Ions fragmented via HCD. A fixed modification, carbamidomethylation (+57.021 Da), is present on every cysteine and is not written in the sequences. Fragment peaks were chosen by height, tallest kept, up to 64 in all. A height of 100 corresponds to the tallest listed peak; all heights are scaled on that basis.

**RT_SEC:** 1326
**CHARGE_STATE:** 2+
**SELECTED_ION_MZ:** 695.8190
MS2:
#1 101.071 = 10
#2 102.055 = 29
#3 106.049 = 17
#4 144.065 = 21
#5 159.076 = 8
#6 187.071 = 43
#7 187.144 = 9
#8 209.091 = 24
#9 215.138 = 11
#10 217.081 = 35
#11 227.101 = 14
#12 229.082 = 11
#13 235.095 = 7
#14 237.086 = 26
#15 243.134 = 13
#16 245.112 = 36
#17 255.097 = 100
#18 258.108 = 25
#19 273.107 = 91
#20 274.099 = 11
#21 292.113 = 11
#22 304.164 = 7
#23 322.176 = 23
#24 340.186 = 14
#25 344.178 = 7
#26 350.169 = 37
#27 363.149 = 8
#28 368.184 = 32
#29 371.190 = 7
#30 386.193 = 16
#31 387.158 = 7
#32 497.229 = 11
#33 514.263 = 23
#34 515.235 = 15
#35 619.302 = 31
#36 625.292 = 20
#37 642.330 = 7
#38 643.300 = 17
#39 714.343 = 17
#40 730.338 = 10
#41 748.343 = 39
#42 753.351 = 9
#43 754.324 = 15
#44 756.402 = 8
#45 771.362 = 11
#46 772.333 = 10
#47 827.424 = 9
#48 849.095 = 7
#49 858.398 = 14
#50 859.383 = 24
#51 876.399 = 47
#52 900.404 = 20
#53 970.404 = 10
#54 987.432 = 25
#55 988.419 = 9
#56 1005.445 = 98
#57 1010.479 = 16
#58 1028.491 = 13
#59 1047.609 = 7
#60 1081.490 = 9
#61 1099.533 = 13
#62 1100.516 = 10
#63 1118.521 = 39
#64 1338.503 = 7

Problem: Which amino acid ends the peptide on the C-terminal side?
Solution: Serine, symbol S.

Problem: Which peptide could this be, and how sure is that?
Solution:
- (ac)-ETIEQEKQAGES 0.99

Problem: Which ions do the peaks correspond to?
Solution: y1 106.049; y2 235.095; y3 292.113; y4 363.149; y6 619.302; y7 748.343; y8 876.399; y9 1005.445; y10 1118.521; b2 273.107; b3 386.193; b4 515.235; b5 643.300; b6 772.333; b8 1028.491; b9 1099.533; y2-H2O 217.081; y3-H2O 274.099; y7-H2O 730.338; y8-H2O 858.398; y8-NH3 859.383; y9-H2O 987.432; y9-NH3 988.419; y10-H2O 1100.516; b2-H2O 255.097; b3-H2O 368.184; b4-H2O 497.229; b6-H2O 754.324; b8-H2O 1010.479; a1 144.065; a2 245.112; GE-CO internal 159.076; GE internal 187.071; TI-CO internal 187.144; TI internal 215.138; IE internal 243.134; EQ internal 258.108; TIE internal 344.178; IEQ internal 371.190; QEKQ internal 514.263; Imm-Q 101.071; Imm-E 102.055

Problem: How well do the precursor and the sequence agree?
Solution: With a calculated m/z of 695.8203, the error comes to -1.8 ppm.

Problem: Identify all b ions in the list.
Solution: b2, b3, b4, b5, b6, b8 and b9.